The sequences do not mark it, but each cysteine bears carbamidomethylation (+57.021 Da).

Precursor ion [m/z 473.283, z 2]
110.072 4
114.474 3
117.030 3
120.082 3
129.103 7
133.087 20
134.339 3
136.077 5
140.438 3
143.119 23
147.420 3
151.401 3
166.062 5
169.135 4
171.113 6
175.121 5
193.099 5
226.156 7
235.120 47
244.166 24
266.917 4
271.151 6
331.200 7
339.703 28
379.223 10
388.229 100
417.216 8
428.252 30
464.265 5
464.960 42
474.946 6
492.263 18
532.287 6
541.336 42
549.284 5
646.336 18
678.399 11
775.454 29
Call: GLPHLPSPK
Confidence in the match: 99%
Close rivals: none found
Mods: none
Theoretical neutral mass: 944.5444 Da
Intensity explained: 67%
Protein: Coiled-coil domain-containing protein 28B (CCDC28B, Q9BUN5)
Taxon: Homo sapiens
Precursor neutral mass: 944.551 Da
Order not shown by the fragments: G1-L2, P8-K9
Annotated peaks: 244.17 -> y2, 331.20 -> y3, 428.25 -> y4, 541.34 -> y5, 678.40 -> y6, 339.70 -> y6^2, 775.45 -> y7, 388.23 -> y7^2, 171.11 -> b2, 129.10 -> y1-H2O, 226.16 -> y2-H2O, 379.22 -> y7-H2O^2, 143.12 -> a2, 235.12 -> internal PH, 110.07 -> H immonium

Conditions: The sample was obtained from Homo sapiens. MS/MS fragmentation: HCD.